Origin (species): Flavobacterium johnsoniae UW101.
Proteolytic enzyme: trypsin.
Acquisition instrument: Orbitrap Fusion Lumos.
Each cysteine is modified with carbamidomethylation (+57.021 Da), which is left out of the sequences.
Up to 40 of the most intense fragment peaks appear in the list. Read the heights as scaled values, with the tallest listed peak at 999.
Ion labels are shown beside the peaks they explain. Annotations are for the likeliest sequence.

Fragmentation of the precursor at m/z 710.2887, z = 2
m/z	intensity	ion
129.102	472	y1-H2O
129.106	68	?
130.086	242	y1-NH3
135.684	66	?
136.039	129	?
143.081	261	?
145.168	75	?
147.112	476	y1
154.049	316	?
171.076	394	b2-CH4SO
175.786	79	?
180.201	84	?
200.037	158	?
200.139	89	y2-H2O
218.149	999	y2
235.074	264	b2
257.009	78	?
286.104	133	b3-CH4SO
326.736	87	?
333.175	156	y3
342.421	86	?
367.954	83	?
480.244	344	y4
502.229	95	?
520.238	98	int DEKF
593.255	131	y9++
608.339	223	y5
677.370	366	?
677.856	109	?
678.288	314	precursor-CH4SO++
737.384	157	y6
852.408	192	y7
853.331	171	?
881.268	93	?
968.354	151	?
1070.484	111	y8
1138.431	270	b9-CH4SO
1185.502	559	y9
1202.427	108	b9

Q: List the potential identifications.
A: {"SM[Oxidation]DW[Dioxidation]DEKFDAK": 0.90}

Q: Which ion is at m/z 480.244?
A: For m/z 480.244, the assignment is y4: the last 4 residues (FDAK), charge 1+.

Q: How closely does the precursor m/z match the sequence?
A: The expected m/z is 710.2903, making the error -2.2 ppm.

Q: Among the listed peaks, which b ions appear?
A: b2 and b9.